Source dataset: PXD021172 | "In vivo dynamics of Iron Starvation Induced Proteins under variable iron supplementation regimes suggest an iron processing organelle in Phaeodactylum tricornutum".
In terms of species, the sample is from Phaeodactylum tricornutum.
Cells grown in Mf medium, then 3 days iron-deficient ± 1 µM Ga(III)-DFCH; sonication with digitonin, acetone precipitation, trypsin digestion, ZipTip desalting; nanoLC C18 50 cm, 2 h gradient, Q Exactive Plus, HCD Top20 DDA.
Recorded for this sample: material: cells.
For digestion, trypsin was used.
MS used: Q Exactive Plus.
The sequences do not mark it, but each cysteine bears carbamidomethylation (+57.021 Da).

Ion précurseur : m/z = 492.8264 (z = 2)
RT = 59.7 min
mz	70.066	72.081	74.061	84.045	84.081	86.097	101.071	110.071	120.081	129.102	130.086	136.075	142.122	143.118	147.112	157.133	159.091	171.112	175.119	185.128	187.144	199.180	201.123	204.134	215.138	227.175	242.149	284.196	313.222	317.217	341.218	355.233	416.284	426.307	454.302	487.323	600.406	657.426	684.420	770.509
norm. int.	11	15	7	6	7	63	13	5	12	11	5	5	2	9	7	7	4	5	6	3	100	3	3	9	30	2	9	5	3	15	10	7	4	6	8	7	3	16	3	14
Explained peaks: y1 147.112 | y2 204.134 | y3 317.217 | y4 416.284 | y5 487.323 | y6 600.406 | y7 657.426 | y8 770.509 | b2 215.138 | y1-H2O 129.102 | y1-NH3 130.086 | a1 74.061 | a2 187.144 | int. LG-CO 143.118 | int. IA-CO 157.133 | int. LG 171.112 | int. IA 185.128 | int. LL-CO 199.180 | int. LL 227.175 | int. GIA 242.149 | int. LLG 284.196 | int. GIAV 341.218 | int. LGIA 355.233 | imm. V 72.081 | imm. K-NH3 84.081 | imm. L/I 86.097
Top hit: TLLGIAVLGK
Confidence: 0.99
Mods: none
Formula: C46H85N11O12
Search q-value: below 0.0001
Protein: Trafficking protein particle complex subunit 2-like protein (PHATRDRAFT_37525, B7G310)
Protein's organism: Phaeodactylum tricornutum
Precursor neutral mass: 983.638 Da
Order not fixed by the main ion series: T1-L2